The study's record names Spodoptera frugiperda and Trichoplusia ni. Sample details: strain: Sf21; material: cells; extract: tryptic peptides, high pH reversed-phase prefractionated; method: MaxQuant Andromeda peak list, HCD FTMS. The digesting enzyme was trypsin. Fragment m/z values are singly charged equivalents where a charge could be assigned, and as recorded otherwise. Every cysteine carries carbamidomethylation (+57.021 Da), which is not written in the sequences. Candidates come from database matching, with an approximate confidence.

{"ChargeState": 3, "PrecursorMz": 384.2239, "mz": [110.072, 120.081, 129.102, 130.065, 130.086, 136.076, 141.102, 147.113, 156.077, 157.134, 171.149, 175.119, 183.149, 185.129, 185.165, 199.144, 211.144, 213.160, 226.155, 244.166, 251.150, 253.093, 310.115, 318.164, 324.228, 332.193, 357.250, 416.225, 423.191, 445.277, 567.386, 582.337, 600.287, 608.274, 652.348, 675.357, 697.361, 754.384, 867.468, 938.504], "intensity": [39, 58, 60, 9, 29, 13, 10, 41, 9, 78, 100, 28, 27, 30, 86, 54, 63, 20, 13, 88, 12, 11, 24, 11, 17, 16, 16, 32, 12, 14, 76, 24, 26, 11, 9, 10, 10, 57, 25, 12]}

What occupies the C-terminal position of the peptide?
Lysine [K].

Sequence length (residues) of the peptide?
It contains 11 residues.

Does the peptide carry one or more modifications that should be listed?
The answer is no.

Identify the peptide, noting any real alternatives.
VIALGDHLNAK
Estimated confidence: confident, 99%

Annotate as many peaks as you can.
147.113 is y1; 332.193 is y3; 445.277 is y4; 582.337 is y5; 697.361 is y6; 754.384 is y7; 867.468 is y8; 938.504 is y9; 213.160 is b2; 129.102 is y1-H2O; 130.086 is y1-NH3; 185.165 is a2; 310.115 is internal GDH; 110.072 is imm H